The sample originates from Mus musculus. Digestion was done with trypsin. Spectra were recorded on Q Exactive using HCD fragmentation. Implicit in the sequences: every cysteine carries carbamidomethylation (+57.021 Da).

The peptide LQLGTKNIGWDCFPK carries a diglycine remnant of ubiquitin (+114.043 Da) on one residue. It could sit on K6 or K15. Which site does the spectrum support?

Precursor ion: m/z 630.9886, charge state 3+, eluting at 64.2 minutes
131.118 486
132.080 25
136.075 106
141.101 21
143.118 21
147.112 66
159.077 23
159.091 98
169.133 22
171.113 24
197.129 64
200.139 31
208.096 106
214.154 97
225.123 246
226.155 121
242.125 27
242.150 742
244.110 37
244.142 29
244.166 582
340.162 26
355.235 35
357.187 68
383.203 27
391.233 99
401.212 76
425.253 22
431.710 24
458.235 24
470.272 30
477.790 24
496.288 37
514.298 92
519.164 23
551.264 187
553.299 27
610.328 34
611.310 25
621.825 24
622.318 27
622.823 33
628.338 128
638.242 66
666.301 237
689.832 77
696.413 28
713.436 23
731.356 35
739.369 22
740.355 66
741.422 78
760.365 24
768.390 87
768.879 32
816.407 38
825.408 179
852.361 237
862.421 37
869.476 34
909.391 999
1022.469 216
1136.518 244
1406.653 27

The answer is K6, corresponding to LQLGTK[GG]NIGWDCFPK. A fit to y2 at 244.166, y7 at 909.391 and y8 at 1022.469 is obtained with K6 and not with K15.

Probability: 99%
Assignments: y1 at 147.112 | y2 at 244.166 | y3 at 391.233 | y4 at 551.264 | y7 at 909.391 | y8 at 1022.469 | y9 at 1136.518 | y10^2 at 689.832 | y11^2 at 740.355 | y13^2 at 825.408 | b2 at 242.150 | b3 at 355.235 | b7 at 869.476 | y2-H2O at 226.155 | y11-H2O^2 at 731.356 | y13-H2O^2 at 816.407 | b2-NH3 at 225.123 | a2 at 214.154 | internal-LG-CO at 143.118 | internal-GT at 159.077 | internal-LG at 171.113 | internal-GW at 244.110 | internal-K[GG]N at 357.187 | internal-GTK[GG]-H2O at 383.203 | internal-GTK[GG] at 401.212 | internal-TK[GG]N at 458.235 | internal-K[GG]NI at 470.272 | internal-LGTK[GG] at 514.298 | internal-GWDC at 519.164 | imm. W at 159.091